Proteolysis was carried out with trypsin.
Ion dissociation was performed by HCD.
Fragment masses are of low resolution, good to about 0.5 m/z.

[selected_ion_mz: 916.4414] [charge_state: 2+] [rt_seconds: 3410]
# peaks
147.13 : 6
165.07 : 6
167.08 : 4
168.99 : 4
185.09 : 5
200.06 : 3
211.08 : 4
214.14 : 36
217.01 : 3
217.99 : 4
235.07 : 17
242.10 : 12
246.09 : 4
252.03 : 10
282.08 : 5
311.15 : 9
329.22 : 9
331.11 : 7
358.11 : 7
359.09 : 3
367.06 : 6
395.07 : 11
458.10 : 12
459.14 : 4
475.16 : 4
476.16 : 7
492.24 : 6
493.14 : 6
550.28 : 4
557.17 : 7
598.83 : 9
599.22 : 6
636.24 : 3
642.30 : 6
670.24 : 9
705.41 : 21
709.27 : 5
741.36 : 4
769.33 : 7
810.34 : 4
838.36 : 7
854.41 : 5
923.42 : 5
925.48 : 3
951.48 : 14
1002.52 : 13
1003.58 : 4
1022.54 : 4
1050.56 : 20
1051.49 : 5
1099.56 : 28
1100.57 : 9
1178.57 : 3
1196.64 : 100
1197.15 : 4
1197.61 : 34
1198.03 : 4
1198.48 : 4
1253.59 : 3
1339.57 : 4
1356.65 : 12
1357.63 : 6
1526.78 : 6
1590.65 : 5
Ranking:
  [+57.0215]-ALSM[+15.9949]C[+57.0215]PPSPLGC[+57.0215]ELVK (0.65)
Neutral mass: 1830.868 Da
Ions assigned: y1 +K at 147.13, y2 +V at 246.09, y6 at 705.41, y9 +SPL at 1002.52, y10 +P at 1099.56, y10^2 at 550.28, y11 +P at 1196.64, y11^2 at 598.83, y12 +C[+57.0215] at 1356.65, y14 +SM[+15.9949] at 1590.65, b2 +[+57.0215]-AL at 242.10, b3 +S at 329.22, b4 +M[+15.9949] at 476.16, b5 +C[+57.0215] at 636.24, y11-H2O at 1178.57, y12-NH3 at 1339.57, b3-H2O at 311.15, b4-H2O at 458.10, a2 at 214.14, b4-H2O isotope at 459.14, y9 isotope at 1003.58, y10 isotope at 1100.57, y12 isotope at 1357.63